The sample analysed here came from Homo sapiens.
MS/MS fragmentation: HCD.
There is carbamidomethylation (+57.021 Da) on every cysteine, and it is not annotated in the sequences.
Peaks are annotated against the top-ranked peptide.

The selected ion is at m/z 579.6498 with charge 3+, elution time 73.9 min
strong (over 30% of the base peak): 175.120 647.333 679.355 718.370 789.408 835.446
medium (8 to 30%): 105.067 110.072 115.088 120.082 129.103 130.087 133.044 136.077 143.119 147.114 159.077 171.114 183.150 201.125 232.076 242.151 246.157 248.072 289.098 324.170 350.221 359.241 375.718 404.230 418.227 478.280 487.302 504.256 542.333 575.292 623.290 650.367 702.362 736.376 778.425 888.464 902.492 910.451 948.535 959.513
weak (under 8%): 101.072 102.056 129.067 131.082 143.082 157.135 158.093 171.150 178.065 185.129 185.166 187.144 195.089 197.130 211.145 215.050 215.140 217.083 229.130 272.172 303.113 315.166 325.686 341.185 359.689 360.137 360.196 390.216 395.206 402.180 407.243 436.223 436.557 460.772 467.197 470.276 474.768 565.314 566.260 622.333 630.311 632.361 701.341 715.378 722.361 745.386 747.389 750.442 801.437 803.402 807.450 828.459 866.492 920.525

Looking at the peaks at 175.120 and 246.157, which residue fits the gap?
The residue matching the gap of 71.037 is alanine (A), residue mass 71.037.

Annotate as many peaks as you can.
175.12 (y1 +R), 246.16 (y2 +A), 359.24 (y3 +I), 487.30 (y4 +Q), 647.33 (y5 +C), 324.17 (y5++), 718.37 (y6 +A), 359.69 (y6++), 789.41 (y7 +A), 395.21 (y7++), 902.49 (y8 +L), 959.51 (y9 +G), 350.22 (b3 +LVH), 407.24 (b4 +G), 478.28 (b5 +A), 565.31 (b6 +S), 622.33 (b7 +G), 679.36 (b8 +G), 778.43 (b9 +V), 835.45 (b10 +G), 418.23 (b10++), 948.54 (b11 +L), 474.77 (b11++), 158.09 (y1-NH3), 229.13 (y2-NH3), 470.28 (y4-NH3), 630.31 (y5-NH3), 701.34 (y6-NH3), 185.17 (a2), 807.45 (a10), 115.09 (internal-AA-CO), 129.07 (internal-GA), 131.08 (internal-AS-CO), 143.08 (internal-AA), 143.12 (internal-GL-CO), 157.14 (internal-LA-CO), 159.08 (internal-AS), 171.11 (internal-GL), 185.13 (internal-LA), 195.09 (internal-HG), 232.08 (internal-AC), 242.15 (internal-QI), 289.10 (internal-CQ), 303.11 (internal-AAC), 360.14 (internal-ACQ), 402.18 (internal-CQI), 101.07 (imm(Q)), 110.07 (imm(H)), 133.04 (imm(C(cam)))

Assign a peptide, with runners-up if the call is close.
LVHGASGGVGLAACQIAR (0.99)

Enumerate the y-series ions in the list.
y1, y2, y3, y4, y5, y6, y7, y8 and y9.

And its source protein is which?
Quinone oxidoreductase (CRYZ, Q08257), residues 153 to 170.

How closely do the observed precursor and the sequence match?
m/z (calc) = 579.6457; error = +7.1 ppm.

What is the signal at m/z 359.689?
Ion: y6++. m/z: 359.689. Corresponds to the last 6 residues (ACQIAR), charge 2+.